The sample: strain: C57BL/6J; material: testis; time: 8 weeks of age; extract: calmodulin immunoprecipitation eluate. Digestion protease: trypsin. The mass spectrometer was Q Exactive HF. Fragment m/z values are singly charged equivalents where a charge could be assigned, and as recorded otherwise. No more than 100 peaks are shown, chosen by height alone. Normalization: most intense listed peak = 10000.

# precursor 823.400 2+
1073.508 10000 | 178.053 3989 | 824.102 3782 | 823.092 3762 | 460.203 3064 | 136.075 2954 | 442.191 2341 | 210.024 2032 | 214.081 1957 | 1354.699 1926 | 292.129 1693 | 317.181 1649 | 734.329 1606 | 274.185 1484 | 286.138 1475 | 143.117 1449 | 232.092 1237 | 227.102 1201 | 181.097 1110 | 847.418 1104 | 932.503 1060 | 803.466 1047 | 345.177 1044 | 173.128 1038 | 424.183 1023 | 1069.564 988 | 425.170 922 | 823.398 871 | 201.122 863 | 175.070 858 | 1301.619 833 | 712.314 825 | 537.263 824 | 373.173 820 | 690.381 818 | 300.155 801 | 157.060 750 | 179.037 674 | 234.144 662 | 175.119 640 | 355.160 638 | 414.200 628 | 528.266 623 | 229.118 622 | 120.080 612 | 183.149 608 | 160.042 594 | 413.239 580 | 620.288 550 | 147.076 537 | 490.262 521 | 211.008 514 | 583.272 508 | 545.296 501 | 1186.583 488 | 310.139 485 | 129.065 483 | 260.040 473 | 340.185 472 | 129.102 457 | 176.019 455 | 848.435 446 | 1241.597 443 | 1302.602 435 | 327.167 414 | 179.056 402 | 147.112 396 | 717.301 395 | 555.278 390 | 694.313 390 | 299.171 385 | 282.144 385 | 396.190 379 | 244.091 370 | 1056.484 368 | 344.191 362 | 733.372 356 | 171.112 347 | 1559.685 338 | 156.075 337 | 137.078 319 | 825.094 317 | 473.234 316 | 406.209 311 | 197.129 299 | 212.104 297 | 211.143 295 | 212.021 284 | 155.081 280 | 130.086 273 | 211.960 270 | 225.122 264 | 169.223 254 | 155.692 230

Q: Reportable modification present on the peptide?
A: No.

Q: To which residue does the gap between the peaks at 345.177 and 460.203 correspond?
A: The spacing of 115.026 matches aspartate (D), whose residue mass is 115.027.

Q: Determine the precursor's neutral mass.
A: That works out to 1644.785 Da: (m/z − 1.00728) × 2.

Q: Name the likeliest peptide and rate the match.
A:
  SSGIDIPEINEEQSK (prob. 99%)

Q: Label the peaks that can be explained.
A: 1073.508 = y9; 460.203 = b5; 442.191 = b5-H2O; 214.081 = b3-H2O; 317.181 = a4; 734.329 = y6; 286.138 = internal GID; 232.092 = b3; 847.418 = y7; 345.177 = b4; 823.398 = prec++; 175.070 = b2; 1301.619 = y11; 712.314 = internal PEINEE; 537.263 = y9++; 373.173 = internal SGID; 157.060 = b2-H2O; 234.144 = y2; 620.288 = y5; 147.076 = a2; 583.272 = internal PEINE; 1186.583 = y10; 340.185 = internal IPE; 129.102 = y1-H2O; 327.167 = b4-H2O; 147.112 = y1; 717.301 = y6-NH3; 555.278 = b6-H2O; 1056.484 = y9-NH3; 344.191 = y3-H2O; 473.234 = y4-H2O; 130.086 = y1-NH3

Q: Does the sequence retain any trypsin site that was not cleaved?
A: No missed cleavages.